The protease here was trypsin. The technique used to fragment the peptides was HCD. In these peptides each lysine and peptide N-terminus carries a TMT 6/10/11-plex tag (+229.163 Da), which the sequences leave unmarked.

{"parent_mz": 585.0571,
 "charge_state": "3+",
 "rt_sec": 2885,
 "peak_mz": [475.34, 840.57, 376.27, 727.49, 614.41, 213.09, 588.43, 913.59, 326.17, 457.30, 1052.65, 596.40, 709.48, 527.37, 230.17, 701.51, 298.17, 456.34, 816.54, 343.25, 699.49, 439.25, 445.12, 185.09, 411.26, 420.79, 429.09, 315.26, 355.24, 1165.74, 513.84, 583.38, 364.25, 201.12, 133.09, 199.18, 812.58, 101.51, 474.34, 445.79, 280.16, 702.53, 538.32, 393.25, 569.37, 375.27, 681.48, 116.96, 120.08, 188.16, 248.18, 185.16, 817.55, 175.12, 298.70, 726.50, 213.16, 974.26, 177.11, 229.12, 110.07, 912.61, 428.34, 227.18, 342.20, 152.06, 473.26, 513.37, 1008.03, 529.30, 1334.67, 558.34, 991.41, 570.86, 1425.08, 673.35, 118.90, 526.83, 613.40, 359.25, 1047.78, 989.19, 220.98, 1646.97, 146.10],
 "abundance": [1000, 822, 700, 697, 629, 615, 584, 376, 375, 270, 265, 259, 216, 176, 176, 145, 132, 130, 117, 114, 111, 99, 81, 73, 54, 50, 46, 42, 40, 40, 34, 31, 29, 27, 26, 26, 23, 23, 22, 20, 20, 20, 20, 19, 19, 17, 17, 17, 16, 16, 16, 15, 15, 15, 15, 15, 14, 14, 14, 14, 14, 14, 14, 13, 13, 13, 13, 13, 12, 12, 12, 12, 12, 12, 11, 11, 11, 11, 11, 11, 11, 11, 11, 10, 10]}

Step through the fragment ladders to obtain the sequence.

With m/z 585.0571 and charge 3+, the precursor has a neutral mass of 1752.149 Da.

y series (read from the C-terminus; start 19.018, water plus a proton):
y1 376.27: +357.25 = K(+229.16)
y2 475.34: +99.07 = V
y3 588.43: +113.09 = L/I
y4 701.51: +113.08 = L/I
y5 816.54: +115.03 = D
y6 913.59: +97.05 = P
From the end of the y ladder to the whole peptide (MH+): 839.57 = a gap, not read here

We read the b series from the N-terminus, starting from a proton (1.007):
b1 343.25: +342.24 = L/I with the terminal +229.16
b2 456.34: +113.09 = L/I
b3 527.37: +71.03 = A
b4 614.41: +87.04 = S
b5 727.49: +113.08 = L/I
b6 840.57: +113.08 = L/I
b8 1052.65: +212.08 = a gap (could be D + P, in either order)
b9 1165.74: +113.09 = L/I
MH+ less water exceeds the last b ion by 569.41, corresponding to a gap, not read here

Match = LIASILPDILVK, mass (calc.) = 1752.153 Da. The steps do not tell L from I, so the letters chosen there are not shown by the ladders.

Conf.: 0.90
Labelled peaks:
185.09: int PD-CO
185.16: int LV-CO
199.18: int IL-CO
201.12: int SI
213.09: int PD
213.16: int LV
227.18: int IL
229.12: int DI
230.17: intact tag
315.26: a1
326.17: int LPD
342.20: int DIL
343.25: b1
359.25: y1-NH3
376.27: y1
411.26: int SILP
428.34: a2
439.25: int ILPD
456.34: b2
457.30: y6²⁺
475.34: y2
513.84: y7²⁺
527.37: b3
538.32: int PDILV
588.43: y3
596.40: b4-H2O
614.41: b4
699.49: a5
701.51: y4
709.48: b5-H2O
727.49: b5
812.58: a6
816.54: y5
840.57: b6
913.59: y6
1052.65: b8
1165.74: b9